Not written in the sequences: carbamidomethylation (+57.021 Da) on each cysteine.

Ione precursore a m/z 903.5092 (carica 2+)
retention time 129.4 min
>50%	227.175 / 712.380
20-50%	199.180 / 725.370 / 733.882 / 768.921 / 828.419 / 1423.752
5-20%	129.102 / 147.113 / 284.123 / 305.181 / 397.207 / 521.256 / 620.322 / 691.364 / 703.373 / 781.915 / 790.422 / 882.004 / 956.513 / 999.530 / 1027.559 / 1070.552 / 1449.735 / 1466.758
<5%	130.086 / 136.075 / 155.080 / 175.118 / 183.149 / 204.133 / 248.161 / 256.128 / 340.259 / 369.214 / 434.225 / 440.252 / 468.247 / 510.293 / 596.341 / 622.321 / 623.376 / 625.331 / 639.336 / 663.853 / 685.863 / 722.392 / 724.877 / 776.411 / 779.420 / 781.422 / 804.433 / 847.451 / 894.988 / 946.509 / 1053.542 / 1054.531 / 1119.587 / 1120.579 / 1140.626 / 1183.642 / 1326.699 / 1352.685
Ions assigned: y1-H2O+ = 129.102, y1-NH3+ = 130.086, y1+ = 147.113, PG internal = 155.080, a2+ = 199.180, b2+ = 227.175, y2+ = 248.161, PGE internal = 284.123, y3+ = 305.181, b3+ = 340.259, LPGE internal = 397.207, y4+ = 434.225, PGELA internal = 468.247, y5+ = 521.256, y6+ = 620.322, b6+ = 623.376, y7+ = 691.364, y14-H2O++ = 724.877, y14-NH3++ = 725.370, y14++ = 733.882, y15-H2O++ = 781.422, y15-NH3++ = 781.915, y15++ = 790.422, y8+ = 828.419, precursor-NH3++ = 894.988, y9+ = 999.530, y10+ = 1070.552, y11+ = 1183.642, y13-NH3+ = 1352.685, y14-NH3+ = 1449.735, y14+ = 1466.758
Interpretation: LLLPGELAK(+43.01)HAVSEGTK [75%] / (+43.01)-LLLPGELAKHAVSEGTK [25%]
Same sequence; the site is what is uncertain.
Precursor neutral mass: 1805.004 Da

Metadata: The sample was prepared from Homo sapiens. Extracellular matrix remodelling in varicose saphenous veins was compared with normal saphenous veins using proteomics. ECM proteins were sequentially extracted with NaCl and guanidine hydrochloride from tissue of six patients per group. Conditions of this sample: material: saphenous vein tissue; clinical group: varicose vein; extract: 4 M guanidine hydrochloride extract. The proteins had been digested by trypsin. The peptide ions were fragmented by HCD.